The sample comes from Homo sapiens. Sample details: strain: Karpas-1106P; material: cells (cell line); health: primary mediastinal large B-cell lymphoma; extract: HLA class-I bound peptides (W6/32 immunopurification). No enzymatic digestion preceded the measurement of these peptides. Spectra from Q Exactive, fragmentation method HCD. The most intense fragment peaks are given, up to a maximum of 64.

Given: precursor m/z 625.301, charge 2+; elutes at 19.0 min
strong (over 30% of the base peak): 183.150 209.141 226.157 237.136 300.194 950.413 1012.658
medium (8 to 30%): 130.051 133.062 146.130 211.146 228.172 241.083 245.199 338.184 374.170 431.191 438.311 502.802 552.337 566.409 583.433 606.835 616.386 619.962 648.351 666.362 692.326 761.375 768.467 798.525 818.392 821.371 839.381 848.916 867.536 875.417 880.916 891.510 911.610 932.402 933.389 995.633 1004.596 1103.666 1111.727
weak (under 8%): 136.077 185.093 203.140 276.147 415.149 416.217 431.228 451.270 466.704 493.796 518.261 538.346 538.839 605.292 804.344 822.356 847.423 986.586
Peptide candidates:
* [Acetyl]-SESSSKSSQPLA	90%
Monoisotopic mass: 1248.5834 Da
Cleavages seen: 4 of 11
Source protein: High mobility group protein HMG-I/HMG-Y (HMGA1, P17096)
Position in protein: 2-13
Precursor neutral mass: 1248.587 Da
Peak labels: 130.05 (b1); 203.14 (y2); 241.08 (b2-18); 300.19 (y3); 415.15 (b4-18); 466.70 (b9-18^2+); 804.34 (b8-18); 822.36 (b8); 932.40 (b9-18); 933.39 (b9-17); 950.41 (b9)